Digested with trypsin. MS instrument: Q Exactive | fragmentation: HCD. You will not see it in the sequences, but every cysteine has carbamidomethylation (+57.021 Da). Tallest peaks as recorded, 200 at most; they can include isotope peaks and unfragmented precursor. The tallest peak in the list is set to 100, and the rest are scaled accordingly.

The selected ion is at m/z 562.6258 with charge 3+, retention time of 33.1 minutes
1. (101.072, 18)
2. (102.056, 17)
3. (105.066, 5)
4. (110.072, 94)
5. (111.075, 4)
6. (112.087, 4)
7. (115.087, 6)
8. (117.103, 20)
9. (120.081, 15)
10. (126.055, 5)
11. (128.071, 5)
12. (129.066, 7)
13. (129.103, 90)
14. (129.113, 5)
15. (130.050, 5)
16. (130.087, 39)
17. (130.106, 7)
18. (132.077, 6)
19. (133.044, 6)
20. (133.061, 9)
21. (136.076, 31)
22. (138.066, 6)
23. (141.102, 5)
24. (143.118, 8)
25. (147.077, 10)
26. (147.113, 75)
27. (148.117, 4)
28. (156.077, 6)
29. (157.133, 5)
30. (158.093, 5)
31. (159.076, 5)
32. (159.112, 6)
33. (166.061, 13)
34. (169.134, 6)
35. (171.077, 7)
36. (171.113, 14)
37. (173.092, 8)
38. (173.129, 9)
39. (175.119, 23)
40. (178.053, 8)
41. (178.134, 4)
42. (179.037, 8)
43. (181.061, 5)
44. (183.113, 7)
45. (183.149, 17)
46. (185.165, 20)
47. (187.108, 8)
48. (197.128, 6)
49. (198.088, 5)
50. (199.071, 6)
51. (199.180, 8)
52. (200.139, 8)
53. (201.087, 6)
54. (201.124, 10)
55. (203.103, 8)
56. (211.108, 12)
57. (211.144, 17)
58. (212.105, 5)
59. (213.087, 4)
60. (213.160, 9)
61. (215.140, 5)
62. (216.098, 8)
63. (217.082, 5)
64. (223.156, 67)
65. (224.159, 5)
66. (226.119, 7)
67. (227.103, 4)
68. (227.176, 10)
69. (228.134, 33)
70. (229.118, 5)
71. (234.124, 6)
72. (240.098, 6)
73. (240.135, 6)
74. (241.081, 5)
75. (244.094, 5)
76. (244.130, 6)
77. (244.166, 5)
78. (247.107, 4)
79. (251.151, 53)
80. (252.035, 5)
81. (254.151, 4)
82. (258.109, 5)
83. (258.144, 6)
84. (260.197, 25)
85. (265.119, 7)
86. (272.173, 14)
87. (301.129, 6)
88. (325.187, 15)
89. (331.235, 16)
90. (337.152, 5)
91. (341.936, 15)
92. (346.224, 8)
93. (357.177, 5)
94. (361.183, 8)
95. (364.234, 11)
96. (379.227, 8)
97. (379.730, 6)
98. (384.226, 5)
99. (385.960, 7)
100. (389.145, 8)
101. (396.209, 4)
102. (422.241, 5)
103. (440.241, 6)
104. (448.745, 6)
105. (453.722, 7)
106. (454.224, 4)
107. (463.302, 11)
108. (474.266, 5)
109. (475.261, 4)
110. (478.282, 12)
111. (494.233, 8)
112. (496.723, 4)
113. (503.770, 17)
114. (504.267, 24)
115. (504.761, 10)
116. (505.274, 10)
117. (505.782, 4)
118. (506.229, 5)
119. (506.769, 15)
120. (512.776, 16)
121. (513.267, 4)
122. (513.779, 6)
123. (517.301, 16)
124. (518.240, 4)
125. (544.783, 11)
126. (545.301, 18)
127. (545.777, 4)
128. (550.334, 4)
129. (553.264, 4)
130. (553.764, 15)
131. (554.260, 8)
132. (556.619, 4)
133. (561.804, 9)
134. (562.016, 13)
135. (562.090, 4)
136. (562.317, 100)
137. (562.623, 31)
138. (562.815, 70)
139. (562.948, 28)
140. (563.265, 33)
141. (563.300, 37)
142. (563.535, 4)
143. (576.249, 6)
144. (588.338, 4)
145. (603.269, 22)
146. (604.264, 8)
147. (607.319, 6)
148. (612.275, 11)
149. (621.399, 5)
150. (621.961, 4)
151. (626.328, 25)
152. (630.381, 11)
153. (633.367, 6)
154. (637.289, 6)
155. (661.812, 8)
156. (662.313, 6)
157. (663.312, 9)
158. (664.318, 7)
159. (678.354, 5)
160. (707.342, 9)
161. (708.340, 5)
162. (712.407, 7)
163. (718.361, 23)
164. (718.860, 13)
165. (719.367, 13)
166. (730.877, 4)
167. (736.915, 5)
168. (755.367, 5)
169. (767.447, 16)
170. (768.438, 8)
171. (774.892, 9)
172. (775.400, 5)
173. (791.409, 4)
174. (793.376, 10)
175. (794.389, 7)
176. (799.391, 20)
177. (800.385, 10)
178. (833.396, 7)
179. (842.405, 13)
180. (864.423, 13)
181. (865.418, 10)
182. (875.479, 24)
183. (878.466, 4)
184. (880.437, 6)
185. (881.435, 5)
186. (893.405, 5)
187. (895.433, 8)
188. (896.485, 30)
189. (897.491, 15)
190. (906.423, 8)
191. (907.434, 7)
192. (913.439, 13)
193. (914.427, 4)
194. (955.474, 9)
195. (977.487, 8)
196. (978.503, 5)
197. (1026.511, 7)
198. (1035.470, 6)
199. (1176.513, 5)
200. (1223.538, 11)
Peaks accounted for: 110.072 imm. H | 129.103 y1-18 | 147.113 y1 | 223.156 a2 | 251.151 b2 | 130.087 y1-17 | 562.623 precursor^3 | 260.197 y2 | 718.361 y12^2 | 603.269 y10-18^2 | 102.056 imm. E | 503.770 b9-17^2 | 718.860 y12^2 iso1 | 719.367 y12^2 iso2 | 463.302 b4 | 1223.538 y10 | 612.275 y10^2 | 364.234 b3 | 663.312 y5 | 774.892 y13^2 | 661.812 y11^2 | 346.224 b3-18 | 906.423 y7 | 664.318 y5 iso1 | 453.722 y7^2 | 907.434 y7 iso1 | 133.044 imm. C(cam) | 662.313 y11^2 iso1 | 633.367 b6-18 | 1035.470 y8 | 357.177 int. NEL | 775.400 y13^2 iso1 | 224.159 a2 iso1 | 148.117 y1 iso1 | 454.224 y7^2 iso1 | 396.209 y6^2 | 556.619 precursor-18^3 | 550.334 b5 | 791.409 y6 | 518.240 y8^2 | 111.075 imm. H iso1
Sequence: HILVSTEDKCNELK
Certainty: 0.99
Could also be: -
Chemical formula: C71H120N20O25S | Matched intensity: 32% | Bond coverage: 11 of 13 | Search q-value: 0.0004